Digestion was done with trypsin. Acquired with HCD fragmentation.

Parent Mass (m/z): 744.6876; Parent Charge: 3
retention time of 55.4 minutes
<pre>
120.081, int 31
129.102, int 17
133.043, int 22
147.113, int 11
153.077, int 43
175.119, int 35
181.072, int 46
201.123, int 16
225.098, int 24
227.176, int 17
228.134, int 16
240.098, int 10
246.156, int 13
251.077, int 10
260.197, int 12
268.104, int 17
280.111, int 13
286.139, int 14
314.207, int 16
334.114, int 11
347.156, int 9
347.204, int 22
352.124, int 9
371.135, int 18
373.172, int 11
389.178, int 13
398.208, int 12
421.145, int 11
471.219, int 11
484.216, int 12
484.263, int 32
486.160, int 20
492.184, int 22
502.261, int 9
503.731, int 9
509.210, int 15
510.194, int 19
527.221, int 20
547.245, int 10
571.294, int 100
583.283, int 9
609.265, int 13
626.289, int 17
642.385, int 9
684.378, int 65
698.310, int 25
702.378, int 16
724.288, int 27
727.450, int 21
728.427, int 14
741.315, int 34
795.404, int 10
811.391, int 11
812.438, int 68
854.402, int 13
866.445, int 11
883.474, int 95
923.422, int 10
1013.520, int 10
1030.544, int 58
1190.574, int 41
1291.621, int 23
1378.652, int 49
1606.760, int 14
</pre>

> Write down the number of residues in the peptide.
It has 20 residues.

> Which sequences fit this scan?
  (carb)-HSTSAVDLSTC(cam)FAQISHTAR (99%)

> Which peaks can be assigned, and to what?
y5 at 571.294, y8 at 883.474, y7 at 812.438, y6 at 684.378, y9 at 1030.544, y12 at 1378.652, b1 at 181.072, a1 at 153.077, y10 at 1190.574, y1 at 175.119, b7 at 741.315, y4 at 484.263, imm. F at 120.081, internal-SH at 225.098, y11 at 1291.621, imm. C(cam) at 133.043, y3 at 347.204, b5 at 527.221, b2 at 268.104, b6 at 626.289, internal-LS at 201.123, b5-18 at 509.210, y14 at 1606.760, internal-AVD at 286.139, b8 at 854.402, y2 at 246.156, y7-17^2 at 398.208, y8-17 at 866.445, b9^2 at 471.219, internal-SAVD at 373.172, y7-17 at 795.404, y9-17 at 1013.520, b9-18 at 923.422, internal-STSA at 347.156

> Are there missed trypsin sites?
Zero.

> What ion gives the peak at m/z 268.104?
That peak, m/z 268.104, is b2: the first 2 residues (HS), charge 1+.

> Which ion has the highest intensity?
m/z 571.294: y5, the last 5 residues (SHTAR), charge 1+.